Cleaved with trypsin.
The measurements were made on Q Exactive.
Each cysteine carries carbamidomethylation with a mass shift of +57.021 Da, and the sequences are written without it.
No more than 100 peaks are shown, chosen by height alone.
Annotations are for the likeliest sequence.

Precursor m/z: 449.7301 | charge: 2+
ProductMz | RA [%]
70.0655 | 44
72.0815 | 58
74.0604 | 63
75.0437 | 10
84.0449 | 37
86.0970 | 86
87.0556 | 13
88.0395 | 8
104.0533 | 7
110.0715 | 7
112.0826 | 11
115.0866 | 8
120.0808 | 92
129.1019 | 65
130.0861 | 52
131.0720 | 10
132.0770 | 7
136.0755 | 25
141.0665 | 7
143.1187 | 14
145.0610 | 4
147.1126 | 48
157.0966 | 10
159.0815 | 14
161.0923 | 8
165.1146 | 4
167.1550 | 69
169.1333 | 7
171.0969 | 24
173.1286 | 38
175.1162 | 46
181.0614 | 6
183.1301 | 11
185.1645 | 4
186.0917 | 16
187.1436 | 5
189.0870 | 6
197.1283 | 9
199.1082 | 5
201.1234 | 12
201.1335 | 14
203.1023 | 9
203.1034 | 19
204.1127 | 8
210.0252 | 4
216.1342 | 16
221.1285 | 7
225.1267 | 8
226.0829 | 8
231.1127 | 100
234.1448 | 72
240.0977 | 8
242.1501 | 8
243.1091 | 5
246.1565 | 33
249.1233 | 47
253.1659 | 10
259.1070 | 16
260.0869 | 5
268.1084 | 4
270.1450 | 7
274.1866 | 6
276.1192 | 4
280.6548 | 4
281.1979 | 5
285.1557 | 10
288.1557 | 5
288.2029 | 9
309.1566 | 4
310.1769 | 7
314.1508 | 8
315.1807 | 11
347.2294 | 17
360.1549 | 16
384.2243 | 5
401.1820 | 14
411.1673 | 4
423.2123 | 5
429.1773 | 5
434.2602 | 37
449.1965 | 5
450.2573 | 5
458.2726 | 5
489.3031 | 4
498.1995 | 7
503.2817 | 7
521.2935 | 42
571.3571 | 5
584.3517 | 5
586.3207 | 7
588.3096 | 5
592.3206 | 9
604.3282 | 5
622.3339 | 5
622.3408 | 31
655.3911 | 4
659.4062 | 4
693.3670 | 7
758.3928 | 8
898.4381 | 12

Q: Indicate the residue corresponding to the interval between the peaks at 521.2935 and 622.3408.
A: They sit 101.0473 apart, and that matches threonine (T) (residue mass 101.0477).

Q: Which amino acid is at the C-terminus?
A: Lysine, i.e. K.

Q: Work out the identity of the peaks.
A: 74.0604: Imm-T, 84.0449: Imm-E-18, 86.0970: Imm-L/I, 120.0808: Imm-F, 129.1019: y1-18, 130.0861: y1-17, 147.1126: y1, 216.1342: y2-18, 234.1448: y2, 249.1233: a2, 259.1070: b2-18, 270.1450: internal SSL-18, 276.1192: internal TSS, 288.1557: internal SSL, 347.2294: y3, 360.1549: b3-18, 434.2602: y4, 503.2817: y5-18, 521.2935: y5, 604.3282: y6-18, 622.3408: y6

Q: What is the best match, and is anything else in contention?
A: EFTSSLSK [99%]

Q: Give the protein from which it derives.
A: Signal recognition particle subunit SRP72 (LOC112296139, A9THX6, Physcomitrium patens), residues 355 to 362.

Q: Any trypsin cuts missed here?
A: It has none.

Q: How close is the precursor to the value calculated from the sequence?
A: A theoretical m/z of 449.7295 puts the error at +1.4 ppm.